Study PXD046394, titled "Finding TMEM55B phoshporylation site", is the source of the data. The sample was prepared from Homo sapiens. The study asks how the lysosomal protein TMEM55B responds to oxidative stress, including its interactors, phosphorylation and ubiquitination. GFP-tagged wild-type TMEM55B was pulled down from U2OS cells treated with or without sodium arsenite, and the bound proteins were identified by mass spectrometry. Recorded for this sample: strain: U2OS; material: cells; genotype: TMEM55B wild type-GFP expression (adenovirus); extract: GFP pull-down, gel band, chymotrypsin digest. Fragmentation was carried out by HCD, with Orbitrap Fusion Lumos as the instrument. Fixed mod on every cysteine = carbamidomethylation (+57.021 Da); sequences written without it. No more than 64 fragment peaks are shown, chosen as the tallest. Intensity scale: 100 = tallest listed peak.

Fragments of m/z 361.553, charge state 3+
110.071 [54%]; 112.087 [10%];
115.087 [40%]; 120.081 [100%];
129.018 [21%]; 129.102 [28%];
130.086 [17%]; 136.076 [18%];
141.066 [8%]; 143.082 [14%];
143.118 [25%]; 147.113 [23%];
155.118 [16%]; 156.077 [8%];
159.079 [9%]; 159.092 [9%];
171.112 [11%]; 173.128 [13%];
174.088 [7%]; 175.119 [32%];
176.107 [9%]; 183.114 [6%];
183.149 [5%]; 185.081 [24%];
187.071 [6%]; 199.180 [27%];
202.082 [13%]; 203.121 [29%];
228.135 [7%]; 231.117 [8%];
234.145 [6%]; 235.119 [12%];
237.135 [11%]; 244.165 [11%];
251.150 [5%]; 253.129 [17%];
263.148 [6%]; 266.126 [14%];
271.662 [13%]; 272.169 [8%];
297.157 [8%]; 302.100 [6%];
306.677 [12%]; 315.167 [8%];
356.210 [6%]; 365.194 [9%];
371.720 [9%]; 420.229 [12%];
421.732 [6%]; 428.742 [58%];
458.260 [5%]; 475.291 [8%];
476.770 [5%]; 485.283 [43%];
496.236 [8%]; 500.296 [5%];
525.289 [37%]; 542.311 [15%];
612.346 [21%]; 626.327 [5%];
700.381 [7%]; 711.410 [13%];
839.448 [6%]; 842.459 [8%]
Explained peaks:
175.119 → y1
542.311 → y4
271.662 → y4++
371.720 → y6++
428.742 → y7++
485.283 → y8++
525.289 → y4-NH3
263.148 → y4-NH3++
839.448 → y7-NH3
420.229 → y7-NH3++
476.770 → y8-NH3++
199.180 → a2
297.157 → int. INS-H2O
315.167 → int. INS
112.087 → imm(R-NH3)
Sequence: IINSLPNRR
P(correct): 0.99
Mods: none; Chemical formula: C46H83N17O13; Calculated mass: 1081.6356 Da; Protein: Crk-like protein (CRKL, P46109); Peptide ends: one end was not made by the enzyme